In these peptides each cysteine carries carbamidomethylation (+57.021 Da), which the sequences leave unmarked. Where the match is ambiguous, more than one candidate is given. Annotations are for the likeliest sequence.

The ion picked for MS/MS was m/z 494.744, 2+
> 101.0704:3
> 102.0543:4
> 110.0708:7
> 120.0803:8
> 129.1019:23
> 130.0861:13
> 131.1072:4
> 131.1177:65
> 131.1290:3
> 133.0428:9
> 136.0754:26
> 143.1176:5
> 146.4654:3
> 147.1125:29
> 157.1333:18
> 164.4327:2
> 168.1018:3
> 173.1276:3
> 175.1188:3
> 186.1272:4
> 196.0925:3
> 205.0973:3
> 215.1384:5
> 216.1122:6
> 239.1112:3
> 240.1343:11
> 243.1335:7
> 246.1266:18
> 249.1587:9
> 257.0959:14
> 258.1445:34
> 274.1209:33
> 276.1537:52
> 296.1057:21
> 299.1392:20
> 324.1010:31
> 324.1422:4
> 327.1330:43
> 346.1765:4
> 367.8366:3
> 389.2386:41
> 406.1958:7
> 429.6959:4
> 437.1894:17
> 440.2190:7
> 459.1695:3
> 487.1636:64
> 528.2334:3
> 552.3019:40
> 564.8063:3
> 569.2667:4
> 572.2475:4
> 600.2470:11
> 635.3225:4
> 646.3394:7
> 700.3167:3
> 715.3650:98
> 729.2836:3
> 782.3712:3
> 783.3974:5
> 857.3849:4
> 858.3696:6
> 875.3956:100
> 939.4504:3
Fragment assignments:
y6: 875.3956
y5: 715.3650
int CYY: 487.1636
y2: 276.1537
int YY: 327.1330
y3: 389.2386
y4: 552.3019
y2-18: 258.1445
b2: 274.1209
int CY: 324.1010
y1: 147.1125
imm. Y: 136.0754
y1-18: 129.1019
int CY-28: 296.1057
int YY-28: 299.1392
a2: 246.1266
b3: 437.1894
y1-17: 130.0861
b4: 600.2470
imm. C(cam): 133.0428
int YYI: 440.2190
int YIE: 406.1958
int IE: 243.1335
y6-17: 858.3696
int IE-28: 215.1384
y6-18: 857.3849
imm. E: 102.0543
Ranking:
- LCYYIEK [firm]
Mods: only the fixed ones
Molecular formula: C46H69N9O13S
Intensity explained: 76%
Bonds covered: 6 of 6
Observed mass: 987.473 Da
Order not shown by the fragments: none

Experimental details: Protease: trypsin. Acquisition was done on Orbitrap Fusion Lumos.